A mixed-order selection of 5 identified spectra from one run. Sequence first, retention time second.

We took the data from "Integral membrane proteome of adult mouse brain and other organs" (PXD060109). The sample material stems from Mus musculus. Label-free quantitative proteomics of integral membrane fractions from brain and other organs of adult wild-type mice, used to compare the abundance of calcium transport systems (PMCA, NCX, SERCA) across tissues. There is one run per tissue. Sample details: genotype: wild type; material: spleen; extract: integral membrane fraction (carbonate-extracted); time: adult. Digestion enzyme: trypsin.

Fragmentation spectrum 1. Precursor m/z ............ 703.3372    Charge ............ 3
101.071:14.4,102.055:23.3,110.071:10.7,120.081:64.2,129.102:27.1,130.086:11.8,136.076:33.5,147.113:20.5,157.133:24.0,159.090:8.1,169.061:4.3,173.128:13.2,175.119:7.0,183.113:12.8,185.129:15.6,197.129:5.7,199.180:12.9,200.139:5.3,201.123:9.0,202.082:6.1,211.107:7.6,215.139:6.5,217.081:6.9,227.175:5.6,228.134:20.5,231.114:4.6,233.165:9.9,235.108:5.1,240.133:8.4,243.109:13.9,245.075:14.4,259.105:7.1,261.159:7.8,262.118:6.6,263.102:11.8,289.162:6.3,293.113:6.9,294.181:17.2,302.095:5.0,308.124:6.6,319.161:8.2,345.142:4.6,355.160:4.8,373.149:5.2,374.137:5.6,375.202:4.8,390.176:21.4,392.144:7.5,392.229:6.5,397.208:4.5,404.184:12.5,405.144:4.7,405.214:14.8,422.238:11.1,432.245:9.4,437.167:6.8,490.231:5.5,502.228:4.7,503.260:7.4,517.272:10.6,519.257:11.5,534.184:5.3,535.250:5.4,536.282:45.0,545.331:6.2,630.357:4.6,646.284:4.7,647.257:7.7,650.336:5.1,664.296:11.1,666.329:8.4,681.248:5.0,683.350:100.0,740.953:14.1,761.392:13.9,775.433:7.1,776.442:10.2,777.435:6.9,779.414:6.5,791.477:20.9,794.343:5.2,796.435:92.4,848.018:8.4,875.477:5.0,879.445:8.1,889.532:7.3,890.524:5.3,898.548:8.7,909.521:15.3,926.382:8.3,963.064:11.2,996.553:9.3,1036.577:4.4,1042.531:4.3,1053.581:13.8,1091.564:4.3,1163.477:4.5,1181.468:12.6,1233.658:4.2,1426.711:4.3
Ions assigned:
m/z 101.071: imm(Q)
m/z 102.055: imm(E)
m/z 120.081: imm(F)
m/z 129.102: y1-18
m/z 130.086: y1-17
m/z 136.076: imm(Y)
m/z 147.113: y1
m/z 173.128: int. SI-28
m/z 183.113: int. SI-18
m/z 199.180: int. II-28
m/z 200.139: a2
m/z 201.123: int. SI
m/z 202.082: int. NS
m/z 211.107: b2-17
m/z 217.081: int. DE-28
m/z 227.175: int. II
m/z 228.134: b2
m/z 233.165: int. IF-28
m/z 235.108: int. FD-28
m/z 243.109: int. NQ
m/z 245.075: int. DE
m/z 259.105: int. NSG
m/z 261.159: int. IF
m/z 262.118: int. FN
m/z 263.102: int. FD
m/z 293.113: int. YE
m/z 294.181: y2
m/z 308.124: int. SGY
m/z 355.160: b4-17
m/z 374.137: int. EFD-18
m/z 375.202: int. IFN
m/z 390.176: int. FNQ
m/z 392.144: int. EFD
m/z 405.214: y3-17
m/z 422.238: y3
m/z 437.167: int. SGYE
m/z 503.260: int. IFNQ
m/z 519.257: y4-17
m/z 535.250: b5
m/z 536.282: y4
m/z 646.284: b6-18
m/z 664.296: b6
m/z 666.329: y5-17
m/z 683.350: y5
m/z 779.414: y6-17
m/z 794.343: b7-17
m/z 796.435: y6
m/z 909.521: y7
m/z 926.382: b8
m/z 996.553: y8
m/z 1053.581: y9
m/z 1181.468: b11-18
m/z 1426.711: y12-18
ID: LNSGYEFDEGSIIFNQFK (99%)
RT: 132.7 min

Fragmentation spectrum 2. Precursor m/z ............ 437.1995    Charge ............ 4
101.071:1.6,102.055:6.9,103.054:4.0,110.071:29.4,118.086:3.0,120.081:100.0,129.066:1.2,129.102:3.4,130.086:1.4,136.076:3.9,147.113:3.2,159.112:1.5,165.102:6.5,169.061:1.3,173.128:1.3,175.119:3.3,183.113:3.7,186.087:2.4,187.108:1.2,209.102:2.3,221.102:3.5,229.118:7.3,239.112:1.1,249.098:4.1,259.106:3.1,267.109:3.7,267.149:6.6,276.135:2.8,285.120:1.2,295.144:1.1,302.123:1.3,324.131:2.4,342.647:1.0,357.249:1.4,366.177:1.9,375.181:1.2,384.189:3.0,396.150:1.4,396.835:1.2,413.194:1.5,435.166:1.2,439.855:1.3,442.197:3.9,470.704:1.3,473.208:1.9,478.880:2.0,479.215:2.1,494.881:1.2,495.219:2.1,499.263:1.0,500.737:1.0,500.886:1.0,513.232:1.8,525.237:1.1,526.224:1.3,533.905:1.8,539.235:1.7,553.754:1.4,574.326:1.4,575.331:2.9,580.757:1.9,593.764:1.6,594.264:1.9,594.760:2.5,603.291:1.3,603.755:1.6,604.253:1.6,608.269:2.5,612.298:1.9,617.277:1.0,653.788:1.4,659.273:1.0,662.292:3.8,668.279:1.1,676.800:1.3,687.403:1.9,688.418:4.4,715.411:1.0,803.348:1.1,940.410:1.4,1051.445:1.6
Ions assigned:
m/z 101.071: imm(Q)
m/z 102.055: imm(E)
m/z 110.071: imm(H)
m/z 118.086: y1
m/z 120.081: imm(F)
m/z 209.102: int. HA
m/z 229.118: y2-18
m/z 239.112: int. EH-28
m/z 249.098: int. EH-18
m/z 267.109: int. EH
m/z 267.149: a2
m/z 276.135: int. FQ
m/z 295.144: b2
m/z 324.131: int. HAN(deam)
m/z 366.177: y3-18
m/z 375.181: y6^2+
m/z 384.189: y3
m/z 396.150: int. EHE
m/z 413.194: int. FQH
m/z 442.197: b7^2+
m/z 495.219: y4-18
m/z 500.737: y8^2+
m/z 513.232: y4
m/z 593.764: y10^2+
m/z 594.264: y10^2+ isotope
m/z 594.760: y10^2+ 2nd isotope
m/z 608.269: b10-18^2+
m/z 612.298: y5
m/z 617.277: b10^2+
m/z 653.788: y11-17^2+
m/z 662.292: y11^2+
ID: FFQHAN(deam)HNHVEHEV (85%); FFQHANHN(deam)HVEHEV (10%)
RT: 44.6 min

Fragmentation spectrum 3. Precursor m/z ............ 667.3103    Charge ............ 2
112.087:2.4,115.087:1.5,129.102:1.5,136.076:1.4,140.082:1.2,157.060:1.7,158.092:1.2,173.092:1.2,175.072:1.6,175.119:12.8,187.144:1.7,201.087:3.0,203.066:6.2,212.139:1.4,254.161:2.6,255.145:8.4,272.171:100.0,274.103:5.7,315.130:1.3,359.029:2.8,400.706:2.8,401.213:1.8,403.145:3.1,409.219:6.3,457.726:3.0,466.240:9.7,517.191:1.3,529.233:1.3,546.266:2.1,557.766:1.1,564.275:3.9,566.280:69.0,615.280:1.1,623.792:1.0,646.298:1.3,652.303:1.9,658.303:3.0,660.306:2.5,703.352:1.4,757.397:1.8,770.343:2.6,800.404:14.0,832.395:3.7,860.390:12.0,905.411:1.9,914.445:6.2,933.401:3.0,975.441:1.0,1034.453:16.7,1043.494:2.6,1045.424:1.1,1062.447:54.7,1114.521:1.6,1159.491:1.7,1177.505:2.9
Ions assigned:
m/z 112.087: imm(R-17)
m/z 136.076: imm(Y)
m/z 158.092: y1-17
m/z 173.092: int. AE-28
m/z 175.072: a2
m/z 175.119: y1
m/z 201.087: int. AE
m/z 203.066: b2
m/z 254.161: y2-18
m/z 255.145: y2-17
m/z 272.171: y2
m/z 274.103: b3
m/z 315.130: int. AEN
m/z 400.706: y6-17^2+
m/z 401.213: y3
m/z 403.145: b4
m/z 409.219: y6^2+
m/z 457.726: y7-17^2+
m/z 466.240: y7^2+
m/z 517.191: b5
m/z 546.266: y4-18
m/z 557.766: y9-17^2+
m/z 564.275: y4
m/z 566.280: y9^2+
m/z 615.280: y10-17^2+
m/z 623.792: y10^2+
m/z 658.303: p-18^2+
m/z 703.352: y5-17
m/z 770.343: b7
m/z 800.404: y6-17
m/z 905.411: a8
m/z 914.445: y7-17
m/z 933.401: b8
m/z 1034.453: a9
m/z 1043.494: y8-17
m/z 1045.424: b9-17
m/z 1062.447: b9
m/z 1114.521: y9-17
m/z 1159.491: b10
ID: SDAENPRYEPR (99%)
RT: 49.7 min

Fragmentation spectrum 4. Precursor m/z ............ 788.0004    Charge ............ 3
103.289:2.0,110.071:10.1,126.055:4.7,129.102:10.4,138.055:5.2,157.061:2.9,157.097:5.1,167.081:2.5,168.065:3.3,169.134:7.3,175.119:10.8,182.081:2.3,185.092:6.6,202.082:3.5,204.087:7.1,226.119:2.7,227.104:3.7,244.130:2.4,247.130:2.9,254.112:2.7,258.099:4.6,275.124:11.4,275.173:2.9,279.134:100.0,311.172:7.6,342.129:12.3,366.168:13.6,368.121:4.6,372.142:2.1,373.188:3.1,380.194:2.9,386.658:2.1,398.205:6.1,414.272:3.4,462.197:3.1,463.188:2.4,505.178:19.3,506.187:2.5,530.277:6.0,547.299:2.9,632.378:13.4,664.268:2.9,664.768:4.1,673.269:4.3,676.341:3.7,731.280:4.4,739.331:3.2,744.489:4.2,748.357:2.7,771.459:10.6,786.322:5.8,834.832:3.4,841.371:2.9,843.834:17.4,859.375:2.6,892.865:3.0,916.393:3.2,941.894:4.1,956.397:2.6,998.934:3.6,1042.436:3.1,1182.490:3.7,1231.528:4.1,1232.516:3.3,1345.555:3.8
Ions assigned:
m/z 110.071: imm(H)
m/z 157.097: int. SP-28
m/z 167.081: int. SP-18
m/z 182.081: y1
m/z 185.092: int. SP
m/z 202.082: int. NS
m/z 227.104: int. PE
m/z 247.130: a2
m/z 275.124: b2
m/z 279.134: y2
m/z 311.172: int. PVN
m/z 342.129: int. DPE
m/z 366.168: y3
m/z 368.121: int. HDD
m/z 372.142: b3-18
m/z 398.205: int. PVNS
m/z 462.197: y4-18
m/z 463.188: y4-17
m/z 505.178: b4
m/z 664.268: b11-18^2+
m/z 664.768: b11-17^2+
m/z 673.269: b11^2+
m/z 676.341: y6
m/z 731.280: b6
m/z 786.322: b13^2+
m/z 834.832: b14-18^2+
m/z 841.371: b7-18
m/z 843.834: b14^2+
m/z 859.375: b7
m/z 941.894: b16^2+
m/z 998.934: b17^2+
m/z 1042.436: b18^2+
m/z 1345.555: b11
ID: HHDDPEKEQDNPEDPVNSPY (99%)
RT: 55.0 min

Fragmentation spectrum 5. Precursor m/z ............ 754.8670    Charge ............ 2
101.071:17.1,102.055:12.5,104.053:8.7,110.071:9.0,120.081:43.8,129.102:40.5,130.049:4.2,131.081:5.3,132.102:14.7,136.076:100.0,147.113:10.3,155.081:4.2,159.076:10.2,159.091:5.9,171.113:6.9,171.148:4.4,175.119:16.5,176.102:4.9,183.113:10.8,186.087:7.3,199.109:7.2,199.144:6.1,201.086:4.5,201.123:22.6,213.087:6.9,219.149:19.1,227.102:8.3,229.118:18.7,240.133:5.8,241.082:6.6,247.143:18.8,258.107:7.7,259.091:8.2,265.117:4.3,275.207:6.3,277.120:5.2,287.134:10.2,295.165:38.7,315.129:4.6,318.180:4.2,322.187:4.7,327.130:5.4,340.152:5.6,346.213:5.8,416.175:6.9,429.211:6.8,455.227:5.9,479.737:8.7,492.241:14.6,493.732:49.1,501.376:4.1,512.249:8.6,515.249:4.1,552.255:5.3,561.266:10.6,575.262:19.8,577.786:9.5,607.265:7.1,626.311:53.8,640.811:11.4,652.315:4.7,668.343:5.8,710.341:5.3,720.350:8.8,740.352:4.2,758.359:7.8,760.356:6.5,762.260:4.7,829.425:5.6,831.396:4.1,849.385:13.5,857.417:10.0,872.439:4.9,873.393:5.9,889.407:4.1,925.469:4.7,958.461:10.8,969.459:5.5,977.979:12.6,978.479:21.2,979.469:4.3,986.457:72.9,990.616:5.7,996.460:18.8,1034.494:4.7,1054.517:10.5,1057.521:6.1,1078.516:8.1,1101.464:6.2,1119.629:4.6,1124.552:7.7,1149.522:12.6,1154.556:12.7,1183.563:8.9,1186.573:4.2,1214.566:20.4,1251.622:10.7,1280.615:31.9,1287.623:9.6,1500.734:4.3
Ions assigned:
m/z 102.055: imm(E)
m/z 120.081: imm(F)
m/z 132.102: y1
m/z 136.076: imm(Y)
m/z 201.123: a2
m/z 229.118: b2
m/z 295.165: y2
m/z 512.249: int. PEER
m/z 640.811: y10^2+
m/z 740.352: b6
m/z 925.469: y7
m/z 1054.517: y8
m/z 1183.563: y9
m/z 1186.573: a10
m/z 1214.566: b10
m/z 1280.615: y10
ID: LDPEERPTFEYL (99%)
RT: 107.4 min